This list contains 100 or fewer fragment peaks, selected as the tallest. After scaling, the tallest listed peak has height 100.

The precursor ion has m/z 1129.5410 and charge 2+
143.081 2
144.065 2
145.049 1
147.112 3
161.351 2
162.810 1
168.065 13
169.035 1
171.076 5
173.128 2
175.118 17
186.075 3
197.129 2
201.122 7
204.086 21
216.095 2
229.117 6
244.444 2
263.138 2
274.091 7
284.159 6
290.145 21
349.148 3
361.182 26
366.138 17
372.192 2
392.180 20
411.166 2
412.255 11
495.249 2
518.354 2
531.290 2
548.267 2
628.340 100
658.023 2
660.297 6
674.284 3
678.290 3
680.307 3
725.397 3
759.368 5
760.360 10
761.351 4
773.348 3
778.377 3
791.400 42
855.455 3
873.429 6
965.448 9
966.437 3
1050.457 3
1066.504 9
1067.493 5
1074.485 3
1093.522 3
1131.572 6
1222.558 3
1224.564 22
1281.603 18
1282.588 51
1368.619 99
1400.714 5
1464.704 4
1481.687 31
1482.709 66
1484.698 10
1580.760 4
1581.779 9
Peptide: DLYANTVLSGGSTM[Carbamidomethyl]YPGIADR (confidence 0.70); alternatively something unlisted (confidence 0.30)
Neutral mass: 2257.067 Da
Fragment ions: 175.118 [y1]; 201.122 [a2]; 216.095 [int(NT)]; 229.117 [b2]; 290.145 [y2]; 349.148 [int(YAN)]; 361.182 [y3]; 392.180 [b3]; 531.290 [y5]; 628.340 [y6]; 660.297 [b6-18]; 759.368 [b7-18]; 791.400 [y7]; 873.429 [b8-17]; 1224.564 [y11]; 1368.619 [y13]; 1481.687 [y14]; 1580.760 [y15]

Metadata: The sample was sourced from Homo sapiens. Conditions of this sample: material: laser-microdissected glomeruli (FFPE kidney biopsy); clinical group: dense deposit disease. Protein cleavage by trypsin.